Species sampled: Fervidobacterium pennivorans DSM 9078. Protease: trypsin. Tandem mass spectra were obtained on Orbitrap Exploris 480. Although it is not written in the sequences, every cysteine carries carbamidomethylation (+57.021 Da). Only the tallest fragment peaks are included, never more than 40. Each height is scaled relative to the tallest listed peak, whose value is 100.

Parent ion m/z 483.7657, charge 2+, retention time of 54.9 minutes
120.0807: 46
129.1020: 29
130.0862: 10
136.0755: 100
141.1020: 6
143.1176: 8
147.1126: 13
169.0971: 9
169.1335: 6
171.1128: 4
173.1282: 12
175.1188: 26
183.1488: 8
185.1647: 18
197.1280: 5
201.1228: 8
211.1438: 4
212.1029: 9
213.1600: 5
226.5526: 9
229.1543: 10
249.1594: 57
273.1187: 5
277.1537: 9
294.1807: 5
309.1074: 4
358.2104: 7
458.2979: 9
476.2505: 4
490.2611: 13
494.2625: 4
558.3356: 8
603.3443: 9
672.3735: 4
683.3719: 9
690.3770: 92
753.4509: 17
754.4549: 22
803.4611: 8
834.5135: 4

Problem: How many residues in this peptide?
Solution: 8 residues.

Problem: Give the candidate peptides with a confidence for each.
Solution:
1. YISLSIDR: 99%

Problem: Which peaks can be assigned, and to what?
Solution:
mz,ion
175.12,y1+
490.26,y4+
603.34,y5+
690.38,y6+
803.46,y7+
277.15,b2+
273.12,y2-NH3+
249.16,a2+
173.13,int IS-CO
201.12,int IS
136.08,imm(Y)

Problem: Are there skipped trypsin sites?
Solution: Missed cleavages: none.